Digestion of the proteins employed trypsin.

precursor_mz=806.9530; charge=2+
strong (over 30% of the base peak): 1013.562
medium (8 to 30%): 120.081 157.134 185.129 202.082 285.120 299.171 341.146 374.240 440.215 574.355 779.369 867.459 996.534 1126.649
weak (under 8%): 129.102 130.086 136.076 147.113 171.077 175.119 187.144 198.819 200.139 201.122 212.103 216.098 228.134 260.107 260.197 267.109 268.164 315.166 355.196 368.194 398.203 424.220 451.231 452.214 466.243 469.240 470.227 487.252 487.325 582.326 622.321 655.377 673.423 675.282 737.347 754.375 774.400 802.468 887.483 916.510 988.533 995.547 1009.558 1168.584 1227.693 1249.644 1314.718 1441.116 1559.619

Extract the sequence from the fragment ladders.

The precursor at m/z 806.9530, charge 2+, has a neutral mass of 1611.891 Da.

The y-ion series, read from the C-terminus, with a start of 19.018 (water plus a proton):
y1 147.113: +128.095 = K
y2 260.197: +113.084 = L/I
y3 374.240: +114.043 = N
y4 487.325: +113.085 = L/I
y5 574.355: +87.030 = S
y6 673.423: +99.068 = V
y7 802.468: +129.045 = E
y8 916.510: +114.042 = N
y9 1013.562: +97.052 = P
y10 1126.649: +113.087 = L/I
y11 1227.693: +101.044 = T
y12 1314.718: +87.025 = S
How far from the last y ion to MH+? 298.18 = an unread stretch

b series from the N-terminal end, starting value H+ (1.007):
b2 185.129: +184.122 = a gap consistent with A + L/I
b3 299.171: +114.042 = N
b5 487.252: +188.081 = a gap consistent with G + M, or S + T

Putting the steps together: {184.122}NSTLPNEVSLNLK. This is not a full sequence. Mass does not tell L from I, so L stands for either.

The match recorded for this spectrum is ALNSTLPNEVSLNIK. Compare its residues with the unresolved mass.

- AL: calculated 184.121, observed 184.122
The whole peptide comes to 1611.883 Da, against 1611.891 measured.

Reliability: almost certain
Marked peaks: 147.113 = y1+; 260.197 = y2+; 374.240 = y3+; 487.325 = y4+; 574.355 = y5+; 673.423 = y6+; 802.468 = y7+; 916.510 = y8+; 1013.562 = y9+; 1126.649 = y10+; 1227.693 = y11+; 1314.718 = y12+; 185.129 = b2+; 299.171 = b3+; 487.252 = b5+; 129.102 = y1-H2O+; 130.086 = y1-NH3+; 995.547 = y9-H2O+; 996.534 = y9-NH3+; 368.194 = b4-H2O+; 469.240 = b5-H2O+; 470.227 = b5-NH3+; 582.326 = b6-H2O+; 157.134 = a2+; 200.139 = internal LN-CO; 201.122 = internal SL; 202.082 = internal NS; 212.103 = internal PN; 228.134 = internal LN; 315.166 = internal LNS; 341.146 = internal PNE; 440.215 = internal PNEV